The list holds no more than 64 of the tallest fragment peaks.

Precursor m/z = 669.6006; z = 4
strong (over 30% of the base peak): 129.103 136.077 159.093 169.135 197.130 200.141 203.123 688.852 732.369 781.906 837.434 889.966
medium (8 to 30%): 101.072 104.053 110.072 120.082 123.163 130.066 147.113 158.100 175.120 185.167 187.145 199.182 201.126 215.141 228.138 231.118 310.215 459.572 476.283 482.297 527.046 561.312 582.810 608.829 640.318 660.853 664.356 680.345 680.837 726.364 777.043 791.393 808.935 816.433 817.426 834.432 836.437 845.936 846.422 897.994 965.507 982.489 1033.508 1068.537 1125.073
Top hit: MVPVLATSWQVSPDAKEYTFHLR
Conf.: 99%
Modified residues: none
Elemental formula: C123H187N31O34S
Theoretical neutral mass: 2674.3577 Da
Precursor mass error: +5.8 ppm
Explained intensity: 63%
Cleavages seen: 12 of 22
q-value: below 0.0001
Order taken from the database: M1-V2, P3-V4, A6-T7, S8-W9, A15-E17, Y18-L22
Fragment assignments: 101.072 imm(Q), 104.053 imm(M), 110.072 imm(H), 120.082 imm(F), 136.077 imm(Y), 159.093 imm(W), 169.135 internal VP-28, 175.120 y1, 197.130 internal VP, 200.141 internal AK, 203.123 a2, 231.118 b2, 310.215 internal PVL, 459.572 y11(3+), 482.297 internal PVLAT, 582.810 y9(2+), 640.318 y10(2+), 680.345 y11-17(2+), 688.852 y11(2+), 732.369 y12(2+), 781.906 y13(2+), 834.432 b22(3+), 836.437 y6, 837.434 y14-17(2+), 845.936 y14(2+), 982.489 y16(2+), 1068.537 y18(2+), 1125.073 y19(2+)

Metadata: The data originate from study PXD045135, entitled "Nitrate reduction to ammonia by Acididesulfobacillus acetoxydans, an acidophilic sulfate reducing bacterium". The sample was taken from Acididesulfobacillus acetoxydans. Proteolysis: trypsin. Measured on Orbitrap Exploris 480 (HCD).